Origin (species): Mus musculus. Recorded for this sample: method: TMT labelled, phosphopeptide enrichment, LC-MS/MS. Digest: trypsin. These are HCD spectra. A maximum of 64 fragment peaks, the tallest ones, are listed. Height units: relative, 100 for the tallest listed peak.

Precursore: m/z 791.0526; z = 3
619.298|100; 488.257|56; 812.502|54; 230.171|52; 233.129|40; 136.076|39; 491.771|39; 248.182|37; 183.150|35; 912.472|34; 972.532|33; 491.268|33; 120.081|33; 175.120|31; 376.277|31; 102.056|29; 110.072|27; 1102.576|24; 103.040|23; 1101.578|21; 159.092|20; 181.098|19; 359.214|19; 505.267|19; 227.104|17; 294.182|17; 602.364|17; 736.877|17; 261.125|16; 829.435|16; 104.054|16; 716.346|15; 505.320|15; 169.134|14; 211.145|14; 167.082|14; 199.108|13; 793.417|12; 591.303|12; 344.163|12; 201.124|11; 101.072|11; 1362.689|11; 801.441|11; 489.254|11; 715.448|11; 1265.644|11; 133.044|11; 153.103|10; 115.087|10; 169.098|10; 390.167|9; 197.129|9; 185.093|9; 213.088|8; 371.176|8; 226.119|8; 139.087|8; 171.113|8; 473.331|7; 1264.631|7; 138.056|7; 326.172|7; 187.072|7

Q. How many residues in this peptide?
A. 17 residues long.

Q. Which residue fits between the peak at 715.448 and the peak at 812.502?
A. Here the gap is 97.054, a match for proline (P) with its residue mass of 97.053.

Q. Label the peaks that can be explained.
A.
m/z 102.06: immonium E
m/z 104.05: immonium M
m/z 133.04: immonium C(cam)
m/z 136.08: immonium Y
m/z 175.12: y1
m/z 230.17: intact tag
m/z 359.21: b1
m/z 371.18: internal C(cam)PL
m/z 390.17: internal PYE
m/z 488.26: b2
m/z 591.30: a3
m/z 602.36: y5
m/z 619.30: b3
m/z 715.45: y6
m/z 716.35: b4
m/z 801.44: a5
m/z 812.50: y7
m/z 829.44: b5
m/z 912.47: b6-H3PO4
m/z 972.53: y8
m/z 1101.58: y9
m/z 1102.58: y9 13C
m/z 1264.63: y10
m/z 1265.64: y10 13C

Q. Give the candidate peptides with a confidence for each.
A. (tmt)-EEMPIT(ph)PYEC(cam)PLLNSLR
How sure: confident
Could also be: nothing close

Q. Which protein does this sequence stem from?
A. BTB/POZ domain-containing protein KCTD7 (Kctd7, Q8BJK1), residues 195 to 211.

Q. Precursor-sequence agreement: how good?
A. The calculated m/z comes out at 791.0474, for an error of +6.6 ppm.